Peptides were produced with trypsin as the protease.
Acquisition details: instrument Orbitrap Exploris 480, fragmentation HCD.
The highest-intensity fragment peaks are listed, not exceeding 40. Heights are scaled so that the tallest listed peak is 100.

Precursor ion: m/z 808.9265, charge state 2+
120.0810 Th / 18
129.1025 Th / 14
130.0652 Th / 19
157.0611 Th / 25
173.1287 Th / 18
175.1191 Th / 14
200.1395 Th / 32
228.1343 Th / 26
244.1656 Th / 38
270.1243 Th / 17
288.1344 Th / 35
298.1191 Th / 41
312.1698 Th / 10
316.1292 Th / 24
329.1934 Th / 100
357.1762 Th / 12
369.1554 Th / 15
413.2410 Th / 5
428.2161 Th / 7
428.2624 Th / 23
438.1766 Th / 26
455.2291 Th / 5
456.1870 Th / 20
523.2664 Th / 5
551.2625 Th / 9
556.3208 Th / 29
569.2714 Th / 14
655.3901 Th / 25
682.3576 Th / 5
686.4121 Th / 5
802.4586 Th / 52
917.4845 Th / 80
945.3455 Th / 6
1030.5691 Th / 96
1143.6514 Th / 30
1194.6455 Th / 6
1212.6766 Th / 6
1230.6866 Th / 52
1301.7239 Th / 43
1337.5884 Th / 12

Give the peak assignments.
ion	m/z
y1	175.1191
y3	329.1934
y4	428.2624
y5	556.3208
y6	655.3901
y7	802.4586
y8	917.4845
y9	1030.5691
y10	1143.6514
y11	1230.6866
y12	1301.7239
b2	316.1292
y3-NH3	312.1698
y11-H2O	1212.6766
b2-H2O	298.1191
b3-H2O	369.1554
b4-H2O	456.1870
b5-H2O	569.2714
b6-H2O	682.3576
a2	288.1344
int. VQ-CO	200.1395
int. VQ	228.1343
imm F	120.0810

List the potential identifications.
EWASLLDFVQVPGR, probability 99%

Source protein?
CST complex subunit CTC1 (CTC1, Q2NKJ3), residues 1103 to 1116.

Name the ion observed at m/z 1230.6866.
For m/z 1230.6866, the assignment is y11: the last 11 residues (SLLDFVQVPGR), charge 1+.

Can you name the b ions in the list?
b2.